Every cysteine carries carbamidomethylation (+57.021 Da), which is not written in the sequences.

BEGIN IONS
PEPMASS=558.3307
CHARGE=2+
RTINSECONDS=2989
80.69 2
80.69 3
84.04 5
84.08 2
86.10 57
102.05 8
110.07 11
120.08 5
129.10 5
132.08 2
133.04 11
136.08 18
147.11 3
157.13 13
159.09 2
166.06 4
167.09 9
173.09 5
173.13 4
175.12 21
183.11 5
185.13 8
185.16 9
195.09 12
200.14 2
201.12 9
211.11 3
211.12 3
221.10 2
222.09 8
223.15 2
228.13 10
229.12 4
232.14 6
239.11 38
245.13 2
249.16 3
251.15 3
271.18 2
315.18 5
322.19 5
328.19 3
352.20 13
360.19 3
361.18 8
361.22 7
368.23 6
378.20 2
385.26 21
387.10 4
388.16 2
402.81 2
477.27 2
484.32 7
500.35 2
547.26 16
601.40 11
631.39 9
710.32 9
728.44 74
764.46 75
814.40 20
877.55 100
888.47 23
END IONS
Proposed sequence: THLYTLVLR - 0.99
PTMs: none | Formula: C52H86N14O13 | Calculated monoisotopic mass: 1114.6499 Da | Error: -2.7 ppm | Share of listed intensity explained: 49% | Cleavages seen: 5 of 8 | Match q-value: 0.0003 | Protein: SmIrV1 protein (Q04702) | Residues whose order the peaks leave open: T1-H2, L6-L8
Fragment matches:
175.12: y1
500.35: y4
601.40: y5
764.46: y6
877.55: y7
239.11: b2
352.20: b3
271.18: y2-NH3
221.10: b2-H2O
211.12: a2
223.15: int(HL-CO)
251.15: int(HL)
360.19: int(LYT-H2O)
378.20: int(LYT)
477.27: int(YTLV)
86.10: Imm-L/I
110.07: Imm-H
136.08: Imm-Y
Another precursor seems to contribute: LNCPFVPIR (2+, m/z 558.30): b2 228.13, y3 385.26, b3 388.16, y4 484.32, y5 631.39, y6 728.44, y7 888.47

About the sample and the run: The sample under study is from Schistosoma mansoni. Experimental condition: material: esophageal fragment of adult worm; time: adult, 45 days after mouse infection. Proteins were proteolysed with trypsin. Spectrometer: Q Exactive HF.